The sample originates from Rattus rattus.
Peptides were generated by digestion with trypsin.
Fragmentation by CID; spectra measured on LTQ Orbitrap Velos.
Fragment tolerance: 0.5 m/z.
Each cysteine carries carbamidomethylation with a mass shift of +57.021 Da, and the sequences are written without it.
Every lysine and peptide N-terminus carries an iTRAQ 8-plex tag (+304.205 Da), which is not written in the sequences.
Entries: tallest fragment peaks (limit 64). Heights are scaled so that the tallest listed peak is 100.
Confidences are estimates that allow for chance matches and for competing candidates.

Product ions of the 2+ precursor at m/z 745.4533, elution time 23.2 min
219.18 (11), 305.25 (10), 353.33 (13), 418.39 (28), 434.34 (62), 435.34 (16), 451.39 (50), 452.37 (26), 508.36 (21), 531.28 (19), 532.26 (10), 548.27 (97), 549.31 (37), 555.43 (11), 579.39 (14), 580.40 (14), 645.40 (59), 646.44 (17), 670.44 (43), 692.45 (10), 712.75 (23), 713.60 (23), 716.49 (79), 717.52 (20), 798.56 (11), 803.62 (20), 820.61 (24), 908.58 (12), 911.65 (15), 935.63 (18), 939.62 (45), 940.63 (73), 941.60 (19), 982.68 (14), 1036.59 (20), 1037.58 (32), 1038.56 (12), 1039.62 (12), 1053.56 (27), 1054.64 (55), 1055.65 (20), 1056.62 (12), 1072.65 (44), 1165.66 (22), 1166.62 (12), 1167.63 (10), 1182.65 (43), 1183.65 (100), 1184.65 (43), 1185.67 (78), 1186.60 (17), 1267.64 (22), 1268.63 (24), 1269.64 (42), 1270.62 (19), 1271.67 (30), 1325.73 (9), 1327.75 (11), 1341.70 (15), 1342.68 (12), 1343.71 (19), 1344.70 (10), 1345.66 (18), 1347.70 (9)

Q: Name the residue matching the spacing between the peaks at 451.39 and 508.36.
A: The interval measures 56.97 and matches glycine (G), residue mass 57.02.

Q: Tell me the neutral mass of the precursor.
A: 1488.892 Da [(m/z − 1.00728) × 2].

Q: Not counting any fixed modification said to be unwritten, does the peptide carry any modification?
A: No, there is none to report.

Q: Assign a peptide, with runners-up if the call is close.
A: LHDQLAGK
Chance of being right: 99%
Could also be: none in contention

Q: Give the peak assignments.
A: 434.34 is y1-NH3, 451.39 is y1, 1072.65 is y7, 670.44 is b3, 418.39 is b1, 820.61 is y5, 508.36 is y2, 935.63 is y6, 435.34 is y1-NH3 isotope, 911.65 is b5, 579.39 is y3, 982.68 is b6, 555.43 is b2, 798.56 is b4, 692.45 is y4

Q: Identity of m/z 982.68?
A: That peak, m/z 982.68, is b6: the first 6 residues (LHDQLA), charge 1+.

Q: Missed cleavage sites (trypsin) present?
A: Zero.